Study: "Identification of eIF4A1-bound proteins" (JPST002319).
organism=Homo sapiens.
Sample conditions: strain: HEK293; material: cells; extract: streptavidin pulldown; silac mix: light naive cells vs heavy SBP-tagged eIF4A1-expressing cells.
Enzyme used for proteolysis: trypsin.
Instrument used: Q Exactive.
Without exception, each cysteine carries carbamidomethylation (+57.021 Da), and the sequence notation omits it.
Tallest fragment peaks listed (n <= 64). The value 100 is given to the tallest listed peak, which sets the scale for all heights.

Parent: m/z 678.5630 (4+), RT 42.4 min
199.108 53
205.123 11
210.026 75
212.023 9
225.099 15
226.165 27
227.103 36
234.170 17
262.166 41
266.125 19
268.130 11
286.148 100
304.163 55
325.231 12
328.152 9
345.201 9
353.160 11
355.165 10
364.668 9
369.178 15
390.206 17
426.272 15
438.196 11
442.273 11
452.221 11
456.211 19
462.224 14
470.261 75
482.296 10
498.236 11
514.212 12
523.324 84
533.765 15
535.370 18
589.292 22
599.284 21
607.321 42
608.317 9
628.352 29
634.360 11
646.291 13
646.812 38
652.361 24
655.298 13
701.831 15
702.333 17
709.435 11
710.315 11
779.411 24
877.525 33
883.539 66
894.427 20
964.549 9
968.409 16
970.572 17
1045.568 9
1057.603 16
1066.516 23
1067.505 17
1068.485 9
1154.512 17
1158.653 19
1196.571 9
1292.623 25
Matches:
#1 K[+8.0142]PECGSWDVSHQPETADTAHGVER[+10.0083] (prob. 90%)
Mods: a heavy SILAC label on K1 and a heavy SILAC label on R24
Elemental formula: C100[13C]12H169N29[15N]6O41S
Monoisotopic mass: 2710.2161 Da
Precursor mass error: +2.5 ppm
Bonds covered: 10 of 23
From protein: Protein PRRC2B (PRRC2B, Q5JSZ5)
Residues: 865-888
Organism: Homo sapiens
Measured neutral mass: 2710.223 Da
Order taken from the database: K1-P2, E3-D8, V9-S10, P13-E14, T15-A16, T18-A19, G21-R24
Fragment assignments: 234.170 [b2], 266.125 [int(AHG)], 304.163 [y5++], 328.152 [int(PET)], 345.201 [b3-H2O], 353.160 [int(SHQ)], 355.165 [int(QPE)], 390.206 [y7++], 456.211 [int(QPET)], 470.261 [y4], 533.765 [y10++], 607.321 [y5], 646.291 [b11++], 646.812 [y12++], 701.831 [y13-H2O++], 702.333 [y13-NH3++], 710.315 [b12++], 779.411 [y7], 894.427 [y8], 968.409 [b8], 1066.516 [y10], 1154.512 [b10], 1292.623 [y12]